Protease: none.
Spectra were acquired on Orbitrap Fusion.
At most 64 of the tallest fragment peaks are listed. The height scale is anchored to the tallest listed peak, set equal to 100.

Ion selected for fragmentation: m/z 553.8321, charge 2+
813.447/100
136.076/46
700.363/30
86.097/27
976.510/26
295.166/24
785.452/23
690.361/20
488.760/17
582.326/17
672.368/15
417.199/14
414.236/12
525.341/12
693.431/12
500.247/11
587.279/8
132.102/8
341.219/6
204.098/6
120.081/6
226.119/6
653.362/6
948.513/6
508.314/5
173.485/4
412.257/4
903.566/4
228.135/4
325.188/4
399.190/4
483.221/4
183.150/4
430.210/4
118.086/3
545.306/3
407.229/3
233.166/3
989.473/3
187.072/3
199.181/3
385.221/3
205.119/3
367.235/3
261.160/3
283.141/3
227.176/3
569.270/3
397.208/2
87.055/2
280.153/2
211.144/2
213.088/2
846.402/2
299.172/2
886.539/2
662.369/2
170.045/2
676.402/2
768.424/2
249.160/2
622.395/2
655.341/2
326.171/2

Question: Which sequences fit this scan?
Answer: LLNLAPAPLNA 99%

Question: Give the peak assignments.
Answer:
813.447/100 [none]
136.076/46 [none]
700.363/30 [none]
86.097/27 [immonium L/I]
976.510/26 [none]
295.166/24 [none]
785.452/23 [none]
690.361/20 [none]
488.760/17 [none]
582.326/17 [y6+]
672.368/15 [none]
417.199/14 [none]
414.236/12 [y4+]
525.341/12 [b5+]
693.431/12 [b7+]
500.247/11 [none]
587.279/8 [none]
132.102/8 [none]
341.219/6 [b3+]
204.098/6 [y2+]
120.081/6 [none]
226.119/6 [none]
653.362/6 [y7+]
948.513/6 [none]
508.314/5 [b5-NH3+]
173.485/4 [none]
412.257/4 [internal LNLA]
903.566/4 [b9+]
228.135/4 [none]
325.188/4 [internal PLN]
399.190/4 [none]
483.221/4 [none]
183.150/4 [none]
430.210/4 [none]
118.086/3 [none]
545.306/3 [none]
407.229/3 [none]
233.166/3 [none]
989.473/3 [none]
187.072/3 [y2-NH3+]
199.181/3 [a2+]
385.221/3 [none]
205.119/3 [none]
367.235/3 [none]
261.160/3 [none]
283.141/3 [none]
227.176/3 [b2+]
569.270/3 [none]
397.208/2 [y4-NH3+]
87.055/2 [immonium N]
280.153/2 [none]
211.144/2 [none]
213.088/2 [none]
846.402/2 [none]
299.172/2 [y3-H2O+]
886.539/2 [b9-NH3+]
662.369/2 [none]
170.045/2 [none]
676.402/2 [b7-NH3+]
768.424/2 [none]
249.160/2 [none]
622.395/2 [b6+]
655.341/2 [none]
326.171/2 [none]
Likely interfering peptide: RLDDSLLYL [z=2] - y1+ 132.102, y2+ 295.166, b3+ 385.221, b4+ 500.247, b5+ 587.279, b6+ 700.363, b7+ 813.447, b8+ 976.510